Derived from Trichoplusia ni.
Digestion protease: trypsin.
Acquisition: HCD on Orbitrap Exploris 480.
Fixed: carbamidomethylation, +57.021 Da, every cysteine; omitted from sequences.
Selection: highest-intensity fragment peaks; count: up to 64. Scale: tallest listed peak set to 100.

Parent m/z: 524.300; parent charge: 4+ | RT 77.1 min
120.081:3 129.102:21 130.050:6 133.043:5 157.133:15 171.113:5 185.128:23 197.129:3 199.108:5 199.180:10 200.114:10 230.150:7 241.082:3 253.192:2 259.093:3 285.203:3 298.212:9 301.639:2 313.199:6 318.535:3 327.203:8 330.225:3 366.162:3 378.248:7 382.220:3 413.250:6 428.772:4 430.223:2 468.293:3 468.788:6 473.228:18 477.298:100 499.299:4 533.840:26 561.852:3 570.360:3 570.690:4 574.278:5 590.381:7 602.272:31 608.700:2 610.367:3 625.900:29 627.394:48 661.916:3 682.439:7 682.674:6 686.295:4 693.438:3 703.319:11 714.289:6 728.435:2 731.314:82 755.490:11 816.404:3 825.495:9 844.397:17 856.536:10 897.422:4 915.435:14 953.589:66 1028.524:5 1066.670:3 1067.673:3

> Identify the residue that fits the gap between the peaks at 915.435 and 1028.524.
The difference is 113.089, which corresponds to leucine or isoleucine (L/I), residue mass 113.084.

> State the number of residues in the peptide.
Its length is 17 residues.

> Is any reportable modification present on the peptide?
Yes, carbamylation on the N-terminus.

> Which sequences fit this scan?
(+43.01)-RICEEIAIIPTKPLRNK [0.85] / none of these [0.15]

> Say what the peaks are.
627.39: y5
755.49: y6 +K
378.25: y6++
856.54: y7 +T
428.77: y7++
953.59: y8 +P
477.30: y8++
318.54: y8+++
1066.67: y9 +I
533.84: y9++
590.38: y10++ +I
625.90: y11++ +A
682.44: y12++ +I
200.11: b1 +(+43.01)-R
313.20: b2 +I
473.23: b3 +C
602.27: b4 +E
301.64: b4++
731.31: b5 +E
366.16: b5++
844.40: b6 +I
915.44: b7 +A
1028.52: b8 +I
129.10: y1-H2O
610.37: y5-NH3
468.29: y8-H2O++
468.79: y8-NH3++
714.29: b5-NH3
897.42: b7-H2O
285.20: a2
574.28: a4
703.32: a5
816.40: a6
157.13: int IA-CO
171.11: int PT-CO
185.13: int IA
199.11: int PT
230.15: int TK
241.08: int EE-H2O
259.09: int EE
298.21: int IAI
327.20: int PTK
693.44: int PTKPLR
133.04: imm C(cam)
1067.67: y9 isotope

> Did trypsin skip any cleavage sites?
2 found, after R1 and R15.

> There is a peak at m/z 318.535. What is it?
The annotation at m/z 318.535 is y8+++, which stands for the last 8 residues (PTKPLRNK), charge 3+.